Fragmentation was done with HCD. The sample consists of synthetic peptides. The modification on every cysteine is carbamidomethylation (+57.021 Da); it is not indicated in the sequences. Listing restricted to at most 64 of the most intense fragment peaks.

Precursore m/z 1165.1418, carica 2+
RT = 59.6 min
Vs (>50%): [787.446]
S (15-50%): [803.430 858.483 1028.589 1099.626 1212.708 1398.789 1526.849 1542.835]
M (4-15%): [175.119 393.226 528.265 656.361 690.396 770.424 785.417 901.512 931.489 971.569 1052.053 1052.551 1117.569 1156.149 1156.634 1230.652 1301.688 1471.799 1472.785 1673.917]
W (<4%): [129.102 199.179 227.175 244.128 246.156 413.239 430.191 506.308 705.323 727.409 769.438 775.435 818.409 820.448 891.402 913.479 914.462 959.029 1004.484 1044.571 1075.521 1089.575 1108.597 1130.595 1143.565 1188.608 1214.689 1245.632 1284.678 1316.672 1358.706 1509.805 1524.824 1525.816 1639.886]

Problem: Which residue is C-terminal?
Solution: That is arginine (R).

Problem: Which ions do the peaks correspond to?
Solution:
- 175.119: y1
- 199.179: a2
- 227.175: b2
- 244.128: int. DK
- 246.156: y2
- 393.226: y3
- 413.239: b4
- 430.191: int. GEDK
- 506.308: y4
- 528.265: b5
- 656.361: b6
- 690.396: y6
- 769.438: y7-H2O
- 770.424: y7-NH3
- 775.435: a7
- 785.417: b7-H2O
- 787.446: y7
- 803.430: b7
- 820.448: b15²⁺
- 858.483: y8
- 901.512: y16²⁺
- 913.479: b8-H2O
- 914.462: b8-NH3
- 931.489: b8
- 959.029: y17²⁺
- 971.569: y9
- 1028.589: y10
- 1052.053: y19²⁺
- 1052.551: y19²⁺ iso1
- 1089.575: a9
- 1099.626: y11
- 1108.597: y20²⁺
- 1117.569: b9
- 1156.634: parent-NH3²⁺
- 1212.708: y12
- 1230.652: b10
- 1301.688: b11
- 1358.706: b12
- 1398.789: y13
- 1471.799: b13
- 1524.824: b14-H2O
- 1525.816: b14-NH3
- 1526.849: y14
- 1542.835: b14
- 1639.886: b15
- 1673.917: y15

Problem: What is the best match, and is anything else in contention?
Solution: LLGEDKFQWLAGLAPPSLFAR (99%)

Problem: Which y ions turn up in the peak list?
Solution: y1, y2, y3, y4, y6, y7, y8, y9, y10, y11, y12, y13, y14, y15, y16, y17, y19 and y20.

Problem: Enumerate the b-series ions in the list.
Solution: b2, b4, b5, b6, b7, b8, b9, b10, b11, b12, b13, b14 and b15.

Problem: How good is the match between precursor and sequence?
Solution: Calculated m/z 1165.1388 implies an error of +2.6 ppm.